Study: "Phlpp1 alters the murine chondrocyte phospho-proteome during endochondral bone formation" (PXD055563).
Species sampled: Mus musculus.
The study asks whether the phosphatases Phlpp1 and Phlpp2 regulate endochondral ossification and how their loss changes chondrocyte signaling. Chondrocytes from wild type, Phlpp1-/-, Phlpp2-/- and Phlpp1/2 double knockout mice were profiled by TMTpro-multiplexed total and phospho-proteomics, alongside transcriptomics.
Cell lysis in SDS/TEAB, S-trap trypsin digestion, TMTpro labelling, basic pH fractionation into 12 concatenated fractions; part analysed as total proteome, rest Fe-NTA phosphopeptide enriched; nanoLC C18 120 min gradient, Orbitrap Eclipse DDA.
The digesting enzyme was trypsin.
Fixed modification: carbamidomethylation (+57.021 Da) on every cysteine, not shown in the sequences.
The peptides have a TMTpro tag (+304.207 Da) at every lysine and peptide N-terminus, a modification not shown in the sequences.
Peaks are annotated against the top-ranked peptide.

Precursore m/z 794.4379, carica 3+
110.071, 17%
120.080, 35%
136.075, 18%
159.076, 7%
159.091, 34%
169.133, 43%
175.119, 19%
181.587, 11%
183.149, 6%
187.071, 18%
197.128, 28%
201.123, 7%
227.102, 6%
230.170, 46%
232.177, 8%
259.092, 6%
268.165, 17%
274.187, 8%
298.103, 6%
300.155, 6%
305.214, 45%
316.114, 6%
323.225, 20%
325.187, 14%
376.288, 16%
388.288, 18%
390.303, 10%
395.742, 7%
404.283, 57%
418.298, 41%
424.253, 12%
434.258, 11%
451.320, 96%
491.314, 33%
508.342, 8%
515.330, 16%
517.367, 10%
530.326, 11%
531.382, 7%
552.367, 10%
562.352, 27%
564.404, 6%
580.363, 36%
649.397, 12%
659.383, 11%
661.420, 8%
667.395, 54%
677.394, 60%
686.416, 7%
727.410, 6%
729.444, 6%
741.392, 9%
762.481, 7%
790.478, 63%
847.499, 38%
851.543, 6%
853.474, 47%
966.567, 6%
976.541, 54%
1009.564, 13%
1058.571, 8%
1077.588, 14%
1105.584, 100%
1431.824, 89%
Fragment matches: 451.320 (y1 +K); 580.363 (y2 +E); 667.395 (y3 +S); 853.474 (y4 +W); 1009.564 (y6 +GV); 404.283 (b1 +V); 491.314 (b2 +S); 677.394 (b3 +W); 790.478 (b4 +L); 847.499 (b5 +G); 976.541 (b6 +E); 1105.584 (b7 +E); 562.352 (y2-H2O); 659.383 (b3-H2O); 376.288 (a1); 649.397 (a3); 762.481 (a4); 1077.588 (a7); 159.076 (int. GE-CO); 169.133 (int. PV-CO); 187.071 (int. GE); 197.128 (int. PV); 227.102 (int. EP); 259.092 (int. EE); 268.165 (int. PVA); 298.103 (int. GEE-H2O); 300.155 (int. LGE); 316.114 (int. GEE); 325.187 (int. PVAG); 424.253 (int. PVAGV); 159.091 (immonium W); 305.214 (cleaved tag)
Possible sequences:
1) VSWLGEEPVAGVWSEK, confident, 99%
PTMs: only the fixed ones
Error: -0.2 ppm
Bonds covered: 12 of 15
Organism: Mus musculus
Order not fixed by the main ion series: P8-A10, G11-V12